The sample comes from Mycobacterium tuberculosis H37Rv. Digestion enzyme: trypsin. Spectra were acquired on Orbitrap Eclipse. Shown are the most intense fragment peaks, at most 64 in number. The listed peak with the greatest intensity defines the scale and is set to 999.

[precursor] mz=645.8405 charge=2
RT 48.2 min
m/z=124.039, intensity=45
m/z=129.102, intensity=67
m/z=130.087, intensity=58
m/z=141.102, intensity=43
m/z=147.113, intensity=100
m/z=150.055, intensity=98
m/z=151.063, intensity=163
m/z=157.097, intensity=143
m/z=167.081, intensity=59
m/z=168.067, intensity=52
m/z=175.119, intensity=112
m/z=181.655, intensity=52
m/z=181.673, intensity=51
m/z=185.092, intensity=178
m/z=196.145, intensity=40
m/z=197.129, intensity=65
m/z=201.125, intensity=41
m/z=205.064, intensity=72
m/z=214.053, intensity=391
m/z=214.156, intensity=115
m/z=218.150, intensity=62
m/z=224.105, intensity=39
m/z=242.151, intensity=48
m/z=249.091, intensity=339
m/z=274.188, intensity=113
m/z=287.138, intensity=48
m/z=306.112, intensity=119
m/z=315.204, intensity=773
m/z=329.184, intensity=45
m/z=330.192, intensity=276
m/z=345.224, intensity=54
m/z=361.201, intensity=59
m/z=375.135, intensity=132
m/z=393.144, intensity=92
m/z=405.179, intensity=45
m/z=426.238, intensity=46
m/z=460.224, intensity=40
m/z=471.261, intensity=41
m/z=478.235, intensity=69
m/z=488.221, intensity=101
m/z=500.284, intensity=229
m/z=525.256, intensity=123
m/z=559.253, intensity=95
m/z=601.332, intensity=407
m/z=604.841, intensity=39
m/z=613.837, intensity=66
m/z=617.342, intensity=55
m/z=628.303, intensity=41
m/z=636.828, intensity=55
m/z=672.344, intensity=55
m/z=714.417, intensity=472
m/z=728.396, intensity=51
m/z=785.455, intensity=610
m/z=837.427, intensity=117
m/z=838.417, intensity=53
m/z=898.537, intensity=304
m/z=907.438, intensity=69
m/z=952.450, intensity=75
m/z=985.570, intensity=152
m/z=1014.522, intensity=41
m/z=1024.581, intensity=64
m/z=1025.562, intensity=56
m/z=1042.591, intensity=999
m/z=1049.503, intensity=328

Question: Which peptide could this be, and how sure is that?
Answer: TM[Oxidation]GSLALTGQPAK (0.99)

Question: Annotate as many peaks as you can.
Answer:
129.10 y1-H2O+
130.09 y1-NH3+
147.11 y1+
185.09 b2-CH4SO+
201.13 y2-NH3+
205.06 int(M[Oxidation]G)
218.15 y2+
249.09 b2+
287.14 int(TGQ)
306.11 b3+
315.20 y3+
329.18 int(GSLA)
375.14 b4-H2O+
393.14 b4+
405.18 int(M[Oxidation]GSL)
426.24 y4-NH3+
488.22 b5-H2O+
500.28 y5+
559.25 b6-H2O+
601.33 y6+
613.84 p-CH4SO++
672.34 b7-H2O+
714.42 y7+
785.46 y8+
898.54 y9+
985.57 y10+
1024.58 y11-H2O+
1025.56 y11-NH3+
1042.59 y11+

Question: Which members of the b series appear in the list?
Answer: b2, b3 and b4.

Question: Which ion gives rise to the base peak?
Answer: m/z 1042.591, ion y11+, the last 11 residues (GSLALTGQPAK), charge 1+.